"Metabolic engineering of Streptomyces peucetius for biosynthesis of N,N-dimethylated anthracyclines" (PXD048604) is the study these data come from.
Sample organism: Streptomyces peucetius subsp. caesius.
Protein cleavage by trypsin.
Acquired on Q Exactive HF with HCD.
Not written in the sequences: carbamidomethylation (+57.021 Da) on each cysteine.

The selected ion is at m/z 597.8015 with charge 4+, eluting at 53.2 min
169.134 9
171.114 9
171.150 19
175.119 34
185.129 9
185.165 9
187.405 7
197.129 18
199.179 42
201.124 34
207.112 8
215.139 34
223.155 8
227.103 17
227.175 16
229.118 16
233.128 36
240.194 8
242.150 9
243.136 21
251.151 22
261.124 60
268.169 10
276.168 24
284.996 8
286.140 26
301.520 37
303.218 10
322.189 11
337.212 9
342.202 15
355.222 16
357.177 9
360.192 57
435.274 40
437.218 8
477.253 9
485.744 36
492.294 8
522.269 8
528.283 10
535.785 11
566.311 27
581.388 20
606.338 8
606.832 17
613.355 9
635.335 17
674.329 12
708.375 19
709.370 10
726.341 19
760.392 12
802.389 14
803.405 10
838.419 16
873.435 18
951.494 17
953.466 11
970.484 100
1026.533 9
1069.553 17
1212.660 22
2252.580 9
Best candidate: HLALMCFSPYVVPAGAHQYAR
ID confidence: 99%
Mods: only the fixed ones
Elemental formula: C109H162N30O27S2
Theoretical neutral mass: 2387.1667 Da
Precursor mass error: +4.3 ppm
Bonds covered: 12 of 20
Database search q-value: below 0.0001
Neutral mass: 2387.177 Da
Assignments: 970.48 (y9); 360.19 (int. PYV); 435.27 (b4); 485.74 (y9++); 175.12 (y1); 566.31 (b5); 251.15 (b2); 726.34 (b6); 873.44 (y8); 1069.55 (y10); 802.39 (y7); 674.33 (y5); 953.47 (y9-NH3); 322.19 (b3); 223.16 (a2); 437.22 (b7++)